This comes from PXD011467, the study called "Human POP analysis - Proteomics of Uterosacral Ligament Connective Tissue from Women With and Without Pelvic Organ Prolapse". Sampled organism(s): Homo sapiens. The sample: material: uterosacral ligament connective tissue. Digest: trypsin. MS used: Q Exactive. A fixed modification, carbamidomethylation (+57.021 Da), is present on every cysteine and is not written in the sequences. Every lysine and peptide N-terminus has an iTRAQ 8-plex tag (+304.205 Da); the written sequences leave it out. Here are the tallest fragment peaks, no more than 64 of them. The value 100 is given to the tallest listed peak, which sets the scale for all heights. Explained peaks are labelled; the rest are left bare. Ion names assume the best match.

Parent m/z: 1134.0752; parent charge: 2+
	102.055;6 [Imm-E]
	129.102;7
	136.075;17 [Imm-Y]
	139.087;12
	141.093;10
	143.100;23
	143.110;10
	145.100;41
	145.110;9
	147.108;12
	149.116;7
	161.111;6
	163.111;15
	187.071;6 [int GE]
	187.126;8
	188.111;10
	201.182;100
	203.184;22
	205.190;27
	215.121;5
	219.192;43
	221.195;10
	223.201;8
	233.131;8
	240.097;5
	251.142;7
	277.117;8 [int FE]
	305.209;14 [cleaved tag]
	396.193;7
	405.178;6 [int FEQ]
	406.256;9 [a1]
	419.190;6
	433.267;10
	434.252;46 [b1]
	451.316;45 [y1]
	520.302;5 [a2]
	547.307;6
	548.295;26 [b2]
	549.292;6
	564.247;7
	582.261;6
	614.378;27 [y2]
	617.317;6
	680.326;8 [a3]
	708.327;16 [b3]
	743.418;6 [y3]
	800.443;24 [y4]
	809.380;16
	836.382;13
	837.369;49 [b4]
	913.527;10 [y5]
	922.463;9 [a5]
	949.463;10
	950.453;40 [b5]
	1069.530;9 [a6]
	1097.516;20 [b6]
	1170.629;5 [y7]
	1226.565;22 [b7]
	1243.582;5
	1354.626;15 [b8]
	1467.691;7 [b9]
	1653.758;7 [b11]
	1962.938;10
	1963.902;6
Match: Q(deam)NCELFEQLGEYK
Confidence: 55%
Other possibilities: QN(deam)CELFEQLGEYK (prob. 45%)
Positional isomers that this scan does not fully resolve.